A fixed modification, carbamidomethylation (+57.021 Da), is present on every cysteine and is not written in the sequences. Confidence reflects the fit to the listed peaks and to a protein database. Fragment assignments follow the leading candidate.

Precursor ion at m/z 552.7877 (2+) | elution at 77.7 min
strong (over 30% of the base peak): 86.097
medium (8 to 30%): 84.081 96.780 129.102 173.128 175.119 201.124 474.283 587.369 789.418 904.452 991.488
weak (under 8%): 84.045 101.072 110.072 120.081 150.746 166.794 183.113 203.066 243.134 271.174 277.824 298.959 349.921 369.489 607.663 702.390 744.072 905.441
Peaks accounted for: 86.097: imm. L/I, 904.452: y7, 173.128: a2, 991.488: y8, 587.369: y4, 201.124: b2, 175.119: y1, 474.283: y3, 789.418: y6, 702.390: y5, 183.113: b2-18, 271.174: y2-17, 203.066: internal-SD
Proposed peptides: {"LSDSDIWLR": "70%", "LSDSDIWIR": "25%"}
Mass alone cannot separate the I and L versions.

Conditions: Species in the dataset: Escherichia coli and Bacillus subtilis subsp. subtilis 6051-HGW. Recorded for this sample: strain: ATCC 6051; material: cells; medium: Bacillus minimal medium with glucose; treatment: glucose-2-13C labeling; dose: 0% 13C2 glucose (natural abundance). Digestion of the proteins employed trypsin. Setup: Q Exactive Plus, HCD.